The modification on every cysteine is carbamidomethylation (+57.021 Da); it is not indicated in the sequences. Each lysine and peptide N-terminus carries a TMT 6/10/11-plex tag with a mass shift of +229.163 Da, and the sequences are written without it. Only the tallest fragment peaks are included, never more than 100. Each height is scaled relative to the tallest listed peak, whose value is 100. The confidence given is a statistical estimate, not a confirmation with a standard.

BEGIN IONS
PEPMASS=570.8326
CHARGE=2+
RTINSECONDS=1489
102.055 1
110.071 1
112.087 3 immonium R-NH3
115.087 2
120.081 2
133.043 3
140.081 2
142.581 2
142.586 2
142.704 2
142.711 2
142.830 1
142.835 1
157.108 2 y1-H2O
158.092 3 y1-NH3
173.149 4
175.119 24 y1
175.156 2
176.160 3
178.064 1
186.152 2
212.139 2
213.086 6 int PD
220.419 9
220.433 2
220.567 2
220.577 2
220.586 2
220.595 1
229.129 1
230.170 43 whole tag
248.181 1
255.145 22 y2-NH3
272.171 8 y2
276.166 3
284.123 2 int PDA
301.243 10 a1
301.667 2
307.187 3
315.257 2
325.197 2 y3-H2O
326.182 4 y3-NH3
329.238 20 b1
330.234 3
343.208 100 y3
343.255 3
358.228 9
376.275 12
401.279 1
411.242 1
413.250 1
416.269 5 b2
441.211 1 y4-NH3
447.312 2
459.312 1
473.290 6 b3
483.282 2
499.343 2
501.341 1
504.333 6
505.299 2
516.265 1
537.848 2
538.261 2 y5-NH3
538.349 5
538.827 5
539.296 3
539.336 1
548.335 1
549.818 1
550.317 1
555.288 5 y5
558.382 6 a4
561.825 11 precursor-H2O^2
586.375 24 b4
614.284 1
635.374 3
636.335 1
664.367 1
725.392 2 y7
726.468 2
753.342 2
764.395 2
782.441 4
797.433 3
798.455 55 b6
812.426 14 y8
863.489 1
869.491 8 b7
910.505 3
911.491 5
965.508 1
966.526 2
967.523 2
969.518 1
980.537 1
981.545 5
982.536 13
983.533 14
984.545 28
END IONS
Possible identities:
1. VSGLPDAPR (0.99)
Modifications: only the fixed ones | Formula: C47[13C]4H86N13[15N]O15 | Monoisotopic mass: 1139.6502 Da | Mass error: +0.4 ppm | Bond coverage: 7 of 8 | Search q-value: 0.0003 | Observed mass: 1139.651 Da | Order not shown by the fragments: P5-D6

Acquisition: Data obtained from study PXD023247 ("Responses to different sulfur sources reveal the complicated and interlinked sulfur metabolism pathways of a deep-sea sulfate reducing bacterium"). Material from Oceanidesulfovibrio marinus was analysed. A sulfate-reducing bacterium isolated from deep-sea cold seep sediment was grown in sulfate-reducing medium with different added sulfur sources (sulfate, thiosulfate, sulfite, sulfide) or incubated in situ at a cold seep versus the laboratory, and its proteome was compared by TMT-labelled quantitative proteomics. The runs are high-pH reverse-phase fractions of a pooled TMT-labelled peptide mixture. Sample conditions: run type: fraction series; strain: CS1; material: cells. The digest was prepared with trypsin. Instrument used: Q Exactive Plus. Fragmentation used: HCD.